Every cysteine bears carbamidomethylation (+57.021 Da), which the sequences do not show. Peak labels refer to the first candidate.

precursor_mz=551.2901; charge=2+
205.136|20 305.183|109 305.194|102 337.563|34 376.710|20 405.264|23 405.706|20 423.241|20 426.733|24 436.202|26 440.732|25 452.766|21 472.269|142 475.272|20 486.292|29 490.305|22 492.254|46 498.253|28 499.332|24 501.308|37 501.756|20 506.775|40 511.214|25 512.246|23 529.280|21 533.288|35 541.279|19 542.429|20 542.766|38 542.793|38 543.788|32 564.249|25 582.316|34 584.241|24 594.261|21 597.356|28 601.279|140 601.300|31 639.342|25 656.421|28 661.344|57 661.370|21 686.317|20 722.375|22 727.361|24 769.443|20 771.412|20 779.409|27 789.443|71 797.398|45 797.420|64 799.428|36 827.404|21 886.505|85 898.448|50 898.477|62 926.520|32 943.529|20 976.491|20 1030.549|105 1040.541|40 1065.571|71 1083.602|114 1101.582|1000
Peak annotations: y3 +TGK (305.18), y5 +PV (501.31), y6 +C (661.34), y7 +K (789.44), y8 +P (886.51), y9 +G (943.53), y10 +S (1030.55), b6 (601.28), b8 +PV (797.40), b9 +T (898.45), y7-H2O (771.41), y10-H2O++ (506.78), b5-H2O (423.24), b6-NH3 (584.24), b9-H2O++ (440.73), prec-NH3++ (542.77), prec (1101.58)
Peptide: ASGPKCPVTGK, 99%
Mods: only the fixed ones; Elemental formula: C46H80N14O15S; Calculated mass: 1100.5648 Da; Explained intensity: 54%; Backbone bonds with an ion: 8 of 10; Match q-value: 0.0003; Measured neutral mass: 1100.566 Da

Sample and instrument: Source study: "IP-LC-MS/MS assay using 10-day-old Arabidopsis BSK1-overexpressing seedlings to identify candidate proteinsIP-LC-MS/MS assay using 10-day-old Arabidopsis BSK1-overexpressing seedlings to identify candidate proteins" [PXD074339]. The sample under study is from Arabidopsis thaliana. Sample details: material: seedlings; time: 10 days; extract: anti-GFP immunoprecipitation. Proteolytic enzyme: trypsin. Spectra from timsTOF Pro, fragmentation method CID.